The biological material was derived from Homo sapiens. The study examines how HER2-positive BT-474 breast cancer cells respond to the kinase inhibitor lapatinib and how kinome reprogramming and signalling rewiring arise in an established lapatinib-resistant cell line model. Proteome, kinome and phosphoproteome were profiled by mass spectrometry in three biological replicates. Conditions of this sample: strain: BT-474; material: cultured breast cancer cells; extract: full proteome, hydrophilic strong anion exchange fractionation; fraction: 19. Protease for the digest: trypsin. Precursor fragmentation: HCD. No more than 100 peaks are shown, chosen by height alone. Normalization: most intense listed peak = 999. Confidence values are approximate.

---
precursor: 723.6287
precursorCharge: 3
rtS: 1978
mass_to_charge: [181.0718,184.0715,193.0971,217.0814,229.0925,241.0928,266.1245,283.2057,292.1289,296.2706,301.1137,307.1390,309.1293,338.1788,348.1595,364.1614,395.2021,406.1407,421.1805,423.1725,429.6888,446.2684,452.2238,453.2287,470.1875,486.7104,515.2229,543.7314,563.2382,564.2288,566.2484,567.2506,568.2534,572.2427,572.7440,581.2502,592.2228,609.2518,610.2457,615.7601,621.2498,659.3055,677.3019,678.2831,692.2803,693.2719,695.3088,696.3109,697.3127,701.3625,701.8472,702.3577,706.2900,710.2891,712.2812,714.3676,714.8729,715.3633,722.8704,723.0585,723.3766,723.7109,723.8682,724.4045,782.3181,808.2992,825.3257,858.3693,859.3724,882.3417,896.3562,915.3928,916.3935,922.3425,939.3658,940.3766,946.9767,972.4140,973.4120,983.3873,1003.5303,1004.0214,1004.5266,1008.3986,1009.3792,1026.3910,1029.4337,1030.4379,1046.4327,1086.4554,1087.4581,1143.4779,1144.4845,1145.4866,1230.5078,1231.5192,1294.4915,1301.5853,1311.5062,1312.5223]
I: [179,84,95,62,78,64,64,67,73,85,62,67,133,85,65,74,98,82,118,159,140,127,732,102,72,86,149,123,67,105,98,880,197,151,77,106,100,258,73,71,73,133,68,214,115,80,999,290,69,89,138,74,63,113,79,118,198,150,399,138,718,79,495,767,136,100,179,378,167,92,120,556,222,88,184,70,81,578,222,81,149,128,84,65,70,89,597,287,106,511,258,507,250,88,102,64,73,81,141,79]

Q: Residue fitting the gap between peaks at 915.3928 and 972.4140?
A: Gap of 57.0212 observed, consistent with residue mass 57.0215 for glycine (G).

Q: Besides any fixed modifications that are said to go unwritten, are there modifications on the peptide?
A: Affirmative: carbamylation on the N-terminus.

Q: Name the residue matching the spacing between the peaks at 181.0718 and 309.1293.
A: The match is glutamine (Q): gap 128.0575, residue mass 128.0586.

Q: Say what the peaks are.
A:
- 338.1788: y2 +YR
- 395.2021: y3 +G
- 452.2238: y4 +G
- 567.2506: y5 +D
- 695.3088: y6 +Q
- 348.1595: y6^2
- 858.3693: y7 +Y
- 429.6888: y7^2
- 915.3928: y8 +G
- 972.4140: y9 +G
- 486.7104: y9^2
- 1029.4337: y10 +G
- 515.2229: y10^2
- 1086.4554: y11 +G
- 543.7314: y11^2
- 1143.4779: y12 +G
- 572.2427: y12^2
- 1230.5078: y13 +S
- 615.7601: y13^2
- 181.0718: b1 +[Carbamyl]-H
- 309.1293: b2 +Q
- 423.1725: b4 +GG
- 609.2518: b5 +W
- 825.3257: b7 +TD
- 882.3417: b8 +G
- 939.3658: b9 +G
- 470.1875: b9^2
- 1026.3910: b10 +S
- 1311.5062: b15
- 677.3019: y6-18
- 678.2831: y6-17
- 421.1805: y7-17^2
- 563.2382: y12-18^2
- 592.2228: b5-17
- 693.2719: b6-17
- 808.2992: b7-17
- 922.3425: b9-17
- 1009.3792: b10-17
- 217.0814: TD internal
- 229.0925: GGGG internal
- 292.1289: YQ internal
- 301.1137: QDG internal
- 453.2287: y4 isotope
- 568.2534: y5 isotope
- 572.7440: y12^2 isotope
- 696.3109: y6 isotope
- 697.3127: y6 2nd isotope
- 859.3724: y7 isotope
- 916.3935: y8 isotope
- 940.3766: b9 isotope
- 973.4120: y9 isotope
- 1030.4379: y10 isotope
- 1087.4581: y11 isotope
- 1144.4845: y12 isotope
- 1145.4866: y12 2nd isotope
- 1231.5192: y13 isotope

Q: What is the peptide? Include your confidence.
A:
- [Carbamyl]-HQGGWTDGGSGGGGGYQDGGYR (firm, 99%)

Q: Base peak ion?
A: mz=695.3088; ion=y6; description=the last 6 residues (QDGGYR), charge 1+